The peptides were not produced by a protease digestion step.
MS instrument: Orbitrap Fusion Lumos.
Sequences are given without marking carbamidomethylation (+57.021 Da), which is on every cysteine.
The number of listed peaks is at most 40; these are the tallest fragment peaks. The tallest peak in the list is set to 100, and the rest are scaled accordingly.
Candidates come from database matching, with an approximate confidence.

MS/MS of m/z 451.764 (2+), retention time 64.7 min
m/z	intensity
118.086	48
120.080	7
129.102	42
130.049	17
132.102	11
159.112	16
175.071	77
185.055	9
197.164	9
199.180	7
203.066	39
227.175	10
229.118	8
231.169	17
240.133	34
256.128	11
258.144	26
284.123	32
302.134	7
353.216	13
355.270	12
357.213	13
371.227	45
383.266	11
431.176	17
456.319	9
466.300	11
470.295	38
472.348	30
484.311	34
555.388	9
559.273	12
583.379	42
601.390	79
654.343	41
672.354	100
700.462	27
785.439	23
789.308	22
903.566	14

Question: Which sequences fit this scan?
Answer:
  DSVEKLLV (prob. 99%)

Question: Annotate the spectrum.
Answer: 118.09 y1; 175.07 a2; 185.06 b2-H2O; 199.18 int LL-CO; 203.07 b2; 227.18 int LL; 229.12 int VE; 231.17 y2; 240.13 int EK-H2O; 258.14 int EK; 284.12 b3-H2O; 302.13 b3; 353.22 int EKL-H2O; 355.27 int KLL; 357.21 int VEK; 371.23 int EKL; 431.18 b4; 470.30 int VEKL; 472.35 y4; 484.31 int EKLL; 559.27 b5; 583.38 y5-H2O; 601.39 y5; 654.34 b6-H2O; 672.35 b6; 700.46 y6; 785.44 b7

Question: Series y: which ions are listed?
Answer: y1, y2, y4, y5 and y6.